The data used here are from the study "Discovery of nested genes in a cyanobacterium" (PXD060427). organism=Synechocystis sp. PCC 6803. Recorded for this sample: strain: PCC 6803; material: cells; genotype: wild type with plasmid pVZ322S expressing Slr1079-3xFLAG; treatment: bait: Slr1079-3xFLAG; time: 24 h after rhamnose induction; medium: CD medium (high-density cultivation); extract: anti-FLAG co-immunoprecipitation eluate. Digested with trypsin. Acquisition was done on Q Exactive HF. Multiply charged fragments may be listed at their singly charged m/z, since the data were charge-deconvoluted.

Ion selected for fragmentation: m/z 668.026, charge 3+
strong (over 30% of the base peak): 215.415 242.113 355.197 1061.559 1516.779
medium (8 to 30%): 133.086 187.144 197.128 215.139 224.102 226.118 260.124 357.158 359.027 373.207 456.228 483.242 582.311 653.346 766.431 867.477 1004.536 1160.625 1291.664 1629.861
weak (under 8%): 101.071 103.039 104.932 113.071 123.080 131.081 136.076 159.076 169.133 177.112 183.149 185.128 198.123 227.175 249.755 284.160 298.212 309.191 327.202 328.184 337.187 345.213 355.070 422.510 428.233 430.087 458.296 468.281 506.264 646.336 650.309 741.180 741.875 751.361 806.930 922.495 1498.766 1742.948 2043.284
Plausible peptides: {"ASTILPQMVGHTIAVHNGR": "99%"}
Modified residues: none | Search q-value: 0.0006 | Taxon: Synechocystis sp. | Residues whose order the peaks leave open: A1-S2, P6-Q7, H16-R19
Annotated peaks:
m/z 1516.779: y14
m/z 242.113: b3-H2O
m/z 1061.559: y10
m/z 355.197: b4-H2O
m/z 1629.861: y15
m/z 226.118: PQ internal
m/z 867.477: y8
m/z 373.207: b4
m/z 653.346: y6
m/z 357.158: PQM internal
m/z 260.124: b3
m/z 1004.536: y9
m/z 187.144: TI-CO internal
m/z 483.242: y4
m/z 1160.625: y11
m/z 766.431: y7
m/z 1291.664: y12
m/z 197.128: TI-H2O internal
m/z 215.139: TI internal
m/z 456.228: PQMV internal
m/z 582.311: y5
m/z 345.213: a4
m/z 1498.766: y14-H2O
m/z 131.081: a2
m/z 1742.948: y16
m/z 646.336: y12^2
m/z 198.123: PQ-CO internal
m/z 650.309: PQMVGH internal
m/z 159.076: b2
m/z 185.128: IA internal
m/z 468.281: b5-H2O
m/z 101.071: immonium Q
m/z 922.495: y17^2
m/z 227.175: IL internal